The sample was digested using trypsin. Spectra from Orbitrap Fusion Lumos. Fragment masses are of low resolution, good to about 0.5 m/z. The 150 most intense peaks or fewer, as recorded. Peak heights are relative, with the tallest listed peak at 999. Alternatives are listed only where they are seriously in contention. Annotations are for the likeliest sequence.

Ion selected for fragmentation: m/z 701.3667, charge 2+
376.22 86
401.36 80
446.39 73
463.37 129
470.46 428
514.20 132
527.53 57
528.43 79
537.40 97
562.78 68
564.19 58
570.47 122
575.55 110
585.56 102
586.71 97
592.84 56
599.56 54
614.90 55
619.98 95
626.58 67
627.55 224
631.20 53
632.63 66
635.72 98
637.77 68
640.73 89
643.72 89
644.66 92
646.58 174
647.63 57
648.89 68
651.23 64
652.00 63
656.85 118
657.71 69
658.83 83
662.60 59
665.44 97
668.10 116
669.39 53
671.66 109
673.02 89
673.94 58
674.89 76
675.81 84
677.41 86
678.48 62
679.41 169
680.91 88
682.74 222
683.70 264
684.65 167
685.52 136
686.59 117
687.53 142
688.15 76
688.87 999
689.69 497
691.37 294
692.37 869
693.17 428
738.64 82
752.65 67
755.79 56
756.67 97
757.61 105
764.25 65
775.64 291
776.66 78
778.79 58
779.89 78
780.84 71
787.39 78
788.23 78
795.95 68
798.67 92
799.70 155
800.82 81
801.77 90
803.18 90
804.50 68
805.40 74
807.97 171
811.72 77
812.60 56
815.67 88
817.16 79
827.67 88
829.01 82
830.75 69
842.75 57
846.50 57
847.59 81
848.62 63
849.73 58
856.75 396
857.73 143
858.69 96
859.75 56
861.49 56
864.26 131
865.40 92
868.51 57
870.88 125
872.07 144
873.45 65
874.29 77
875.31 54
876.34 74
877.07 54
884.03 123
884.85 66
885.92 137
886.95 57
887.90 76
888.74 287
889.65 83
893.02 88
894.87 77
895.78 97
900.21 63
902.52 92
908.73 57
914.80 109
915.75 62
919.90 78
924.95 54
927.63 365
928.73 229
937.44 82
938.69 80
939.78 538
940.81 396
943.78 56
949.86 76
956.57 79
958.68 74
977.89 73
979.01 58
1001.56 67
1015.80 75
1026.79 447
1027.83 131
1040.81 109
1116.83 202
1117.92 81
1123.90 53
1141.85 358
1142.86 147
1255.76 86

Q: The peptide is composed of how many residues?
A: The peptide has 12 residues.

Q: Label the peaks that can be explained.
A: 446.39 (y4), 575.55 (y5), 646.58 (y6), 775.64 (y7), 888.74 (y8), 1116.83 (y10), 401.36 (b3), 627.55 (b5), 756.67 (b6), 827.67 (b7), 1255.76 (b11), 757.61 (y7-H2O), 738.64 (b6-H2O), 938.69 (b8-H2O), 599.56 (a5), 692.37 (parent-H2O(2+)), 647.63 (y6 M+1), 776.66 (y7 M+1), 889.65 (y8 M+1), 1117.92 (y10 M+1)

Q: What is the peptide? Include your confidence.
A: VWDLLEAEDIAK
P(correct): 0.99
Runners-up: none

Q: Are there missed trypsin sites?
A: There are none.

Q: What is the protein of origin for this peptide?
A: 5-formyltetrahydrofolate cyclo-ligase (SELMODRAFT_186907, D8TAL7), residues 75 to 86.

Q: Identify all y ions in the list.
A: y4, y5, y6, y7, y8 and y10.